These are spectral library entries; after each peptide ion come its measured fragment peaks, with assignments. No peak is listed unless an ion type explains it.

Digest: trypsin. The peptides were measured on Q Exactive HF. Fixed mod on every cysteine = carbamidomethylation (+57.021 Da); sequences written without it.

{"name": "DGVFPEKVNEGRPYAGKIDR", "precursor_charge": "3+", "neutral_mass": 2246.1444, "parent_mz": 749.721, "data": [[157.108, 1, "y1-18"], [173.055, 6, "b2"], [175.118, 33, "y1"], [199.107, 5, "internal-PE-28"], [227.101, 9, "internal-PE"], [244.128, 23, "a3"], [272.123, 56, "b3"], [355.196, 8, "internal-PEK"], [419.191, 1, "b4"], [566.810, 13, "y10(2+)"], [659.345, 10, "y17(3+)"], [659.682, 15, "y17(3+) M+1"], [688.357, 10, "y12(2+)"], [737.890, 11, "y13(2+)"], [744.047, 2, "parent-17(3+)"], [801.939, 13, "y14(2+)"], [866.463, 12, "y15(2+)"], [872.446, 2, "b8"], [905.981, 5, "y16-18(2+)"], [906.474, 14, "y16-17(2+)"], [914.984, 78, "y16(2+)"], [915.484, 100, "y16(2+) M+1"], [919.501, 8, "y8"], [979.515, 2, "b18(2+)"], [980.008, 6, "y17-17(2+)"], [988.518, 22, "y17(2+)"]]}
Probability correct: 0.99

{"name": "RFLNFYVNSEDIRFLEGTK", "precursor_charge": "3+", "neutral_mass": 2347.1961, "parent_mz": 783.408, "data": [[214.117, 9, "internal-VN"], [248.159, 16, "y2"], [305.180, 76, "y3"], [482.282, 93, "y8(2+)"], [531.302, 37, "b4"], [539.794, 13, "y9(2+)"], [650.368, 14, "a5"], [678.364, 100, "b5"], [777.736, 13, "parent-17(3+)"], [841.427, 82, "b6"], [940.495, 46, "b7"], [963.560, 14, "y8"], [1022.509, 44, "b16(2+)"], [1023.014, 67, "y17(2+)"], [1037.515, 19, "b8-17"], [1051.022, 41, "b17(2+)"], [1087.556, 14, "y18-18(2+)"], [1368.608, 19, "b11-17"], [1385.646, 84, "b11"], [1408.711, 37, "y12"]]}
Probability correct: 0.99